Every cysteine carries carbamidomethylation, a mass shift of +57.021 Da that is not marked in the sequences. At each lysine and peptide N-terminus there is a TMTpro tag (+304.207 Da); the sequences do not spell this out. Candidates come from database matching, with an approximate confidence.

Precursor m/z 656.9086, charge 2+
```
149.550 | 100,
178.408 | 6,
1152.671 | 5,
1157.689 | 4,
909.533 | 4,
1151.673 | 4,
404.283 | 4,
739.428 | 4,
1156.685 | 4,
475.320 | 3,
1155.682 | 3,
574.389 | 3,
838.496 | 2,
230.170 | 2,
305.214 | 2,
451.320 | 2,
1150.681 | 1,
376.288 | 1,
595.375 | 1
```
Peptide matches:
1) VAVGSGSK, near certain, 99%
Elemental formula: C45[13C]14H103N11[15N]4O17
Theoretical neutral mass: 1311.8007 Da
Precursor mass error: +1.4 ppm
Bonds covered: 5 of 7
Protein match: 10 kDa heat shock protein, mitochondrial (HSPE1, P61604)
Protein positions: 47-54
Neutral mass: 1311.803 Da
Order taken from the database: G4-S5, G6-S7
Identified fragments: {"451.32": "y1", "595.38": "y3", "739.43": "y5", "838.50": "y6", "909.53": "y7", "404.28": "b1", "475.32": "b2", "574.39": "b3", "376.29": "a1", "305.21": "intact tag"}

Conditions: Source organism: Homo sapiens. The sample: strain: HCT116; material: cell lysate; extract: soluble fraction after 48-58 °C heat gradient; multiplexed treatments: water control, O-acetyl-ADP-ribose, ADP-ribose, nicotinamide, NAD, AMP (1 mM each). Proteins were cut into peptides with trypsin. Measured on Orbitrap Fusion Lumos (HCD).